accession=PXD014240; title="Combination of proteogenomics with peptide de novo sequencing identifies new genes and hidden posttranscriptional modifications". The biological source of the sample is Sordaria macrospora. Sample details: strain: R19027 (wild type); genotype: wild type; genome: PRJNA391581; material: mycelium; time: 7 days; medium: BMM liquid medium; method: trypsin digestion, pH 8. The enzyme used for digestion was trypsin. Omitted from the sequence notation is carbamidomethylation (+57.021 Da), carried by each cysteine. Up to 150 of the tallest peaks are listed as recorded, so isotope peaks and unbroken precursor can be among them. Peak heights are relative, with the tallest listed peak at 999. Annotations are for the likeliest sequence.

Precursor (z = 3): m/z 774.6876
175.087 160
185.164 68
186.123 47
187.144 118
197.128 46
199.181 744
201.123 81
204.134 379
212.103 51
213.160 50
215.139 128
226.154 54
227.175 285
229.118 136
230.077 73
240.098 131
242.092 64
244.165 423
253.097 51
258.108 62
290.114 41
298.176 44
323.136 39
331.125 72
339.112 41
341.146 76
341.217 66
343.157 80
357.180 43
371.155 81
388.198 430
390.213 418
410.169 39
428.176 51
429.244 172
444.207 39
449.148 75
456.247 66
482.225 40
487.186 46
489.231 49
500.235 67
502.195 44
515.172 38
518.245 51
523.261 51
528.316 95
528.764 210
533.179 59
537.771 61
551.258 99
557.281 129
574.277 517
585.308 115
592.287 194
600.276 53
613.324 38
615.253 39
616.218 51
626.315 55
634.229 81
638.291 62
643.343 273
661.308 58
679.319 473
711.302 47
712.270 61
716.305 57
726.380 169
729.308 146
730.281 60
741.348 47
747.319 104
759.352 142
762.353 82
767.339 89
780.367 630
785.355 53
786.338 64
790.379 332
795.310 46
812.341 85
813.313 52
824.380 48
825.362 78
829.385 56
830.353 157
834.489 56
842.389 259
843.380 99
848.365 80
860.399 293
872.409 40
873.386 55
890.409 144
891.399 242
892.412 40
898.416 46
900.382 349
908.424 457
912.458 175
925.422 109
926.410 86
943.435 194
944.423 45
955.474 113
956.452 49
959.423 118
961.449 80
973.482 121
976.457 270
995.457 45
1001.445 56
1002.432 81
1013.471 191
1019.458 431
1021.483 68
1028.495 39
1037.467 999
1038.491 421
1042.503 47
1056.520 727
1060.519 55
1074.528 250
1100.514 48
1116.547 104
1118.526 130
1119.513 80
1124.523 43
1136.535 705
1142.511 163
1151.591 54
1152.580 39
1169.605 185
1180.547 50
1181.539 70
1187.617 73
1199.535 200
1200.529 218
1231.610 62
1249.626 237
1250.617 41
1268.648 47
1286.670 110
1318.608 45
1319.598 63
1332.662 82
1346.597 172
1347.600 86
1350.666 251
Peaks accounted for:
244.165: y2 +PK
429.244: y4 +GQ
528.316: y5 +V
643.343: y6 +D
790.379: y7 +M(ox)
976.457: y8 +W
1180.547: y10 +GF
551.258: b5
638.291: b6 +S
785.355: b7 +F
900.382: b8 +D
1013.471: b9 +L
1142.511: b10 +E
1199.535: b11 +G
600.276: b11^2+
1346.597: b12 +F
226.154: y2-18
626.315: y6-17
726.380: y7-64
912.458: y8-64
959.423: y8-17
1116.547: y10-64
995.457: b9-18
523.261: a5
1318.608: a12
1200.529: b11 isotope
1347.600: b12 isotope
Candidates:
  DGQLHSFDLEGFWM(ox)DVGQPK | very high
Elemental formula: C104H148N26O33S
Matched intensity: 19%
Backbone bonds with an ion: 13 of 19
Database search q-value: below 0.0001
Residues the ladder does not order: D1-H5, G17-Q18, P19-K20